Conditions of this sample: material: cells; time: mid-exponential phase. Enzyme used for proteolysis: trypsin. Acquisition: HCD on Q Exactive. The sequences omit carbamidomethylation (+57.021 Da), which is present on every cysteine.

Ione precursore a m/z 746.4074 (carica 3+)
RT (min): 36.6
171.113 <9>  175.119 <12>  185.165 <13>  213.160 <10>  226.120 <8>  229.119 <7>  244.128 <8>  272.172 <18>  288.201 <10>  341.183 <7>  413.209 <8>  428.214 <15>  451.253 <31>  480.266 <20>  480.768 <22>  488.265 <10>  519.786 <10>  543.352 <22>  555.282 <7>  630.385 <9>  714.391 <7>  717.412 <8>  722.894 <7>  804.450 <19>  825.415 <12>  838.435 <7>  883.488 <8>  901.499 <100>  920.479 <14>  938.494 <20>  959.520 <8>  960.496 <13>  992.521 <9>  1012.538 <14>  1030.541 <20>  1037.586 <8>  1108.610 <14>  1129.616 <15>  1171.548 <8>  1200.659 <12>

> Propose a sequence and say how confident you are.
EKNPDIQIVAVEPSSSPVLSK, 99%

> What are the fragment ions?
543.352 is y5 | 630.385 is y6 +S | 717.412 is y7 +S | 804.450 is y8 +S | 901.499 is y9 +P | 451.253 is y9++ | 1030.541 is y10 +E | 1129.616 is y11 +V | 1200.659 is y12 +A | 825.415 is b7 | 413.209 is b7++ | 938.494 is b8 +I | 1108.610 is b10 +VA | 883.488 is y9-H2O | 1012.538 is y10-H2O | 226.120 is b4-H2O++ | 920.479 is b8-H2O | 171.113 is int. VA | 185.165 is int. IV-CO | 213.160 is int. IV | 229.119 is int. DI | 555.282 is int. PSSSPV

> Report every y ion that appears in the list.
y5, y6, y7, y8, y9, y10, y11 and y12.